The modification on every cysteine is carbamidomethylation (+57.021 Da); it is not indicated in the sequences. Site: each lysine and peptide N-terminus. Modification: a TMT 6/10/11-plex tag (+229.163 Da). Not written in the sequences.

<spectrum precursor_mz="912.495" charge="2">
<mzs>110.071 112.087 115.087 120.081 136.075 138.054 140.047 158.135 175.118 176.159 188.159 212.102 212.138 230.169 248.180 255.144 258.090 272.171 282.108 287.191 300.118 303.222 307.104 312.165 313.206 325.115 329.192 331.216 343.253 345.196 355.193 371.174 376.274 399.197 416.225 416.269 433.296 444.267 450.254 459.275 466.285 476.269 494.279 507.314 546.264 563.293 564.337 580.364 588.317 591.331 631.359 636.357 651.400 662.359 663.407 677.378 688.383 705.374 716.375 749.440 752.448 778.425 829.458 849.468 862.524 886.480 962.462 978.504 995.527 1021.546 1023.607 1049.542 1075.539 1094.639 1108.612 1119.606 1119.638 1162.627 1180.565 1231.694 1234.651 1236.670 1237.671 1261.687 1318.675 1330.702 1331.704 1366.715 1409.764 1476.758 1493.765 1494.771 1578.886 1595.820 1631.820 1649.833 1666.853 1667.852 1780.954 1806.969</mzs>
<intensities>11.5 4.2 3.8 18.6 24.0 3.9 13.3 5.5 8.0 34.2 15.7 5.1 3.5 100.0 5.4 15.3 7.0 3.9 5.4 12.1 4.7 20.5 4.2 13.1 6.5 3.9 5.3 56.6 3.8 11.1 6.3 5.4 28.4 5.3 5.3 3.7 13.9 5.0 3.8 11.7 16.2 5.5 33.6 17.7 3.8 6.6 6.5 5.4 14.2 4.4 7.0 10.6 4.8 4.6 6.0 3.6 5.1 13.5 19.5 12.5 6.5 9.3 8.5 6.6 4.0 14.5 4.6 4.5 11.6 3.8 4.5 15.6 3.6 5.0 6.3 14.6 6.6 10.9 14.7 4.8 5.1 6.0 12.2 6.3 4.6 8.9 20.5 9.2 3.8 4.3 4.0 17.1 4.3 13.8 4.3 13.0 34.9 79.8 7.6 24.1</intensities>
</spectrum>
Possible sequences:
1) TQEQLGYIVFSGPR - high
Modifications: only the fixed ones | Calculated monoisotopic mass: 1822.9780 Da | Cleavages seen: 13 of 13 | Source protein: Insulin-degrading enzyme (NEMVEDRAFT_v1g230057, A7SEX7) | Protein's organism: Nematostella vectensis | Neutral mass: 1822.975 Da
Matched peaks:
112.087  R-17 immonium
120.081  F immonium
136.075  Y immonium
175.118  y1
230.169  intact tag
255.144  y2-17
272.171  y2
303.222  a1
312.165  y3-17
329.192  y3
331.216  b1
399.197  y4-17
416.225  y4
459.275  b2
546.264  y5-17
563.293  y5
588.317  b3
662.359  y6
688.383  a4
716.375  b4
829.458  b5
886.480  b6
978.504  y9-17
995.527  y9
1021.546  a7
1049.542  b7
1108.612  y10
1162.627  b8
1236.670  y11
1261.687  b9
1493.765  y13

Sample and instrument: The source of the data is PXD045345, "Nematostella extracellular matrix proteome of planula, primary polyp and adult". Sampled organism(s): Nematostella vectensis. The proteins underwent trypsin digestion. Run on Q Exactive.